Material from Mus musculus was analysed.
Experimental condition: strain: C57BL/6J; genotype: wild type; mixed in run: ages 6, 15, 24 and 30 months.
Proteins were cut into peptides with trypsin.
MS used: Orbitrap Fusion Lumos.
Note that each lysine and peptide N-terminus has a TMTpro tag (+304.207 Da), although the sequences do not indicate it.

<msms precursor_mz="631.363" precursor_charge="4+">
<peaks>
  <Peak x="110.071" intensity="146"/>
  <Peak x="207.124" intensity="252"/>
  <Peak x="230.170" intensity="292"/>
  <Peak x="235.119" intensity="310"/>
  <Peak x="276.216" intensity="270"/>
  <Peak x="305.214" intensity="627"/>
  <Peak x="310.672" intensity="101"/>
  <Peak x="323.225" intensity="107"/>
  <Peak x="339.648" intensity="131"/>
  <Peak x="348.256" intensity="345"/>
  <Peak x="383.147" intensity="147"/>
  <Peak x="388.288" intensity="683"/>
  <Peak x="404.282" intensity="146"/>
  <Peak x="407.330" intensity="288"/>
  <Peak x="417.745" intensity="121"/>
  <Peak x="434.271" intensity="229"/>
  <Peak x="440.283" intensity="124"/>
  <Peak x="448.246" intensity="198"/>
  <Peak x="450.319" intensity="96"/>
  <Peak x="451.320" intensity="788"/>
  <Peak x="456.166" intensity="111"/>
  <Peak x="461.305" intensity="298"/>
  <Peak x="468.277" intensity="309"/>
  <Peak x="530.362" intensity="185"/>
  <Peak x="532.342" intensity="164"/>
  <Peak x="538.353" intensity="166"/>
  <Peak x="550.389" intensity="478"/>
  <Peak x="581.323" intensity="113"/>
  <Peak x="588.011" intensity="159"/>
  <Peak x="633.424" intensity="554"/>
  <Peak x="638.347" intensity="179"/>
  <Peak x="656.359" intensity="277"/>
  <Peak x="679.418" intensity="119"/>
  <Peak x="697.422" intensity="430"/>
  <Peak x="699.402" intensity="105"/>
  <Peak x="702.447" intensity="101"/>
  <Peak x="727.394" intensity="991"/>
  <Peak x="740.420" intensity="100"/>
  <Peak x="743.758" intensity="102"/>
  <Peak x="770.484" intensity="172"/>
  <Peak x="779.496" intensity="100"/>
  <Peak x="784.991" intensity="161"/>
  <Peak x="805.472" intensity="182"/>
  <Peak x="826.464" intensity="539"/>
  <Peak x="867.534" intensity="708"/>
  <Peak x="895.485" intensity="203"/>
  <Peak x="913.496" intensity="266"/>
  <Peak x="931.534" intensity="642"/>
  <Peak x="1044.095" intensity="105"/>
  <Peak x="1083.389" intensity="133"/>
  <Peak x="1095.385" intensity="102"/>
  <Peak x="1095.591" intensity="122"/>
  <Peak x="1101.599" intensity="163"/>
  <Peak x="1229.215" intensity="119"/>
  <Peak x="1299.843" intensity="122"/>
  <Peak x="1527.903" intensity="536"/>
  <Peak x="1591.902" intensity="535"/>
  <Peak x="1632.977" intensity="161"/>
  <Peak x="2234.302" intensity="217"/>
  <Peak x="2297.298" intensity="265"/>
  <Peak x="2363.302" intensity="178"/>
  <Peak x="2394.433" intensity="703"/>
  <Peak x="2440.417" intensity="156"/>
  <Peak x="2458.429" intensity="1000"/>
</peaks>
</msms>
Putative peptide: YTSAVSM(ox)VKPHM(ox)VK 0.99
Modifications: oxidation on M7 and oxidation on M12 | Calculated monoisotopic mass: 2521.4218 Da | Share of listed intensity explained: 51% | Bond coverage: 10 of 13
Fragment assignments: 110.071 imm(H); 305.214 cleaved tag; 417.745 y4 2+; 440.283 a1; 451.320 y1; 468.277 b1; 550.389 y2; 633.424 y3-CH4SO; 638.347 b3-H2O; 656.359 b3; 697.422 y3; 699.402 a4; 727.394 b4; 770.484 y4-CH4SO; 805.472 y8 2+; 826.464 b5; 867.534 y5-CH4SO; 895.485 b6-H2O; 913.496 b6; 931.534 y5; 1299.843 y6-CH4SO; 1527.903 b9-CH4SO; 1591.902 b9; 1632.977 y9-CH4SO